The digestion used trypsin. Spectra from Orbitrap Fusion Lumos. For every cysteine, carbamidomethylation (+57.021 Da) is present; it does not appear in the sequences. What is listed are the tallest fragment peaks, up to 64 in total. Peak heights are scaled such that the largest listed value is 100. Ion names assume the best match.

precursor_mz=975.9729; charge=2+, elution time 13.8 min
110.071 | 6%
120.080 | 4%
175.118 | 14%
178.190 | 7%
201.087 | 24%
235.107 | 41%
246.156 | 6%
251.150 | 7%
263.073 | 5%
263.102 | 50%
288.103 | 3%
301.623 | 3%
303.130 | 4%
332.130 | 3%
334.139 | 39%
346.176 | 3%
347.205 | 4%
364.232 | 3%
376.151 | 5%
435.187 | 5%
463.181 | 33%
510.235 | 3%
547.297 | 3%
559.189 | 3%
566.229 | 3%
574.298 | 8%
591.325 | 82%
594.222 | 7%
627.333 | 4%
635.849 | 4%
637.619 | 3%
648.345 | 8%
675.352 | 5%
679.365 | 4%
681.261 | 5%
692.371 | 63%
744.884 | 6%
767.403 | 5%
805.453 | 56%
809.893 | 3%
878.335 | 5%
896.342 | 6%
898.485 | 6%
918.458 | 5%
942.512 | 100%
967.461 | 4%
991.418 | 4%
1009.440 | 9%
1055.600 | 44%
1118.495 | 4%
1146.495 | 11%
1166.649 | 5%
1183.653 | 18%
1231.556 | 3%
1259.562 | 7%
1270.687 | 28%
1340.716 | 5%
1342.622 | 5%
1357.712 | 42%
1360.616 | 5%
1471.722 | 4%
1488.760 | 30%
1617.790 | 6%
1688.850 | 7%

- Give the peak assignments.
  175.118 y1+ +R
246.156 y2+ +A
347.205 y3+ +T
591.325 y5+ +PF
692.371 y6+ +T
805.453 y7+ +L
942.512 y8+ +H
1055.600 y9+ +L
1183.653 y10+ +Q
1270.687 y11+ +S
635.849 y11++
1357.712 y12+ +S
679.365 y12++
1488.760 y13+ +M
744.884 y13++
1617.790 y14+ +E
1688.850 y15+ +A
918.458 y16++ +F
263.102 b2+ +DF
334.139 b3+ +A
463.181 b4+ +E
594.222 b5+ +M
681.261 b6+ +S
896.342 b8+ +SQ
1009.440 b9+ +L
1146.495 b10+ +H
1259.562 b11+ +L
1360.616 b12+ +T
574.298 y5-NH3+
675.352 y6-NH3+
627.333 y11-NH3++
1471.722 y13-NH3+
878.335 b8-H2O+
991.418 b9-H2O+
1342.622 b12-H2O+
235.107 a2+
435.187 a4+
566.229 a5+
1118.495 a10+
967.461 precursor-NH3++
201.087 int AE
251.150 int LH
303.130 int SSQ
332.130 int AEM
346.176 int TPF
364.232 int LHL
110.071 immonium H
120.080 immonium F

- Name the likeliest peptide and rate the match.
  {"DFAEMSSQLHLTPFTAR": "almost certain, 99%"}